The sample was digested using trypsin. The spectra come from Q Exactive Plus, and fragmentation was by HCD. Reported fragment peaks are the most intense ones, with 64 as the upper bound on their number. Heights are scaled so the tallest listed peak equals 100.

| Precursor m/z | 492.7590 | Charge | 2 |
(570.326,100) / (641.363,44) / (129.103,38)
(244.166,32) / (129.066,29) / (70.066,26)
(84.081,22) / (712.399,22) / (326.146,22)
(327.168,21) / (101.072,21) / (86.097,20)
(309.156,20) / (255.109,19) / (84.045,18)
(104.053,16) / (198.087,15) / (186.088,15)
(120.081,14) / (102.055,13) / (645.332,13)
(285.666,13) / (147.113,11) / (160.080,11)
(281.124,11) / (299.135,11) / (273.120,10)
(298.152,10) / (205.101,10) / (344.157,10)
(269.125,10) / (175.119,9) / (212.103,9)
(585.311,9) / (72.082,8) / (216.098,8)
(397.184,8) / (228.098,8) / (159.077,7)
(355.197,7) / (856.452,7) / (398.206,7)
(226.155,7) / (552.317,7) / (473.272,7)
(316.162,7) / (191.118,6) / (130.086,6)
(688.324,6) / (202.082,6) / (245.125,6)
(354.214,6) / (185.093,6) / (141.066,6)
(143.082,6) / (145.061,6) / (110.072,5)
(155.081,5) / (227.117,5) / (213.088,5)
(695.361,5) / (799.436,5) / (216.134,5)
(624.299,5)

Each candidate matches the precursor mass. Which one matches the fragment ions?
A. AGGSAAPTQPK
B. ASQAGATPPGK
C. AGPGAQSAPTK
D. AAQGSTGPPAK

Answer: A (AGGSAAPTQPK). Tally of matched b and y ions: 13 for A, 4 for B, 3 for C and 4 for D.

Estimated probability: 0.99
Fragment annotation: y1 at 147.113, y2 at 244.166, y4 at 473.272, y5 at 570.326, y5^2 at 285.666, y6 at 641.363, y7 at 712.399, y8 at 799.436, y9 at 856.452, b2 at 129.066, b3 at 186.088, b4 at 273.120, b5 at 344.157, y1-H2O at 129.103, y1-NH3 at 130.086, y2-H2O at 226.155, y3-H2O at 354.214, y3-NH3 at 355.197, y5-H2O at 552.317, b4-H2O at 255.109, b5-H2O at 326.146, b6-H2O at 397.184, a2 at 101.072, a4 at 245.125, a5 at 316.162, int SA-H2O at 141.066, int AA at 143.082, int GS at 145.061, int SA at 159.077, int GSA-H2O at 198.087, int GGS at 202.082, int GSA at 216.098, int PTQ-H2O at 309.156, int PTQ at 327.168, int APTQ at 398.206, immonium P at 70.066, immonium Q-NH3 at 84.045, immonium K-NH3 at 84.081